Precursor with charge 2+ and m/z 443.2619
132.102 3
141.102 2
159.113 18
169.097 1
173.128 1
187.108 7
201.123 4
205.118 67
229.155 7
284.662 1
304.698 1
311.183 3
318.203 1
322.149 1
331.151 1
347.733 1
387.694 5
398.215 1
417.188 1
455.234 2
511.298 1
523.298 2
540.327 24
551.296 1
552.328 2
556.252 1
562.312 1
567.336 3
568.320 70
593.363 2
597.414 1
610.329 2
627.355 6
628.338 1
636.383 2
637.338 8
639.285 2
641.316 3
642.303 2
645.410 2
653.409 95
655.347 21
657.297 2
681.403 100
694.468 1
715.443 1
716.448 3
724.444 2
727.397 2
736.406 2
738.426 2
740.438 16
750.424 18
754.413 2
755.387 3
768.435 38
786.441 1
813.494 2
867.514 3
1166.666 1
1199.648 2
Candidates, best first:
- GPRSGLISV | 0.99
PTMs: none | Molecular formula: C38H68N12O12 | Error: +1.4 ppm | Explained intensity: 77% | Cleavages seen: 6 of 8 | Protein's organism: Homo sapiens | Observed mass: 884.509 Da | Order not shown by the fragments: G1-R3
Peak annotations: 205.12 [y2], 318.20 [y3], 311.18 [b3], 398.22 [b4], 455.23 [b5], 568.32 [b6], 284.66 [b6^2+], 681.40 [b7], 768.44 [b8], 187.11 [y2-H2O], 551.30 [b6-NH3], 750.42 [b8-H2O], 540.33 [a6], 653.41 [a7], 740.44 [a8], 173.13 [IS-CO internal], 201.12 [IS internal], 511.30 [PRSGL internal]

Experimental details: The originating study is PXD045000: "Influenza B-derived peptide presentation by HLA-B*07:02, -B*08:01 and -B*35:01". The analysed material came from Homo sapiens. Sample conditions: strain: C1R.B*07:02; material: B-lymphoblastoid cells; genotype: transfected with HLA-B*07:02; treatment: uninfected; extract: HLA class I peptides immunopurified with W6/32 antibody; fraction: pool 6. No protease was used to prepare these peptides. MS/MS acquired on Q Exactive.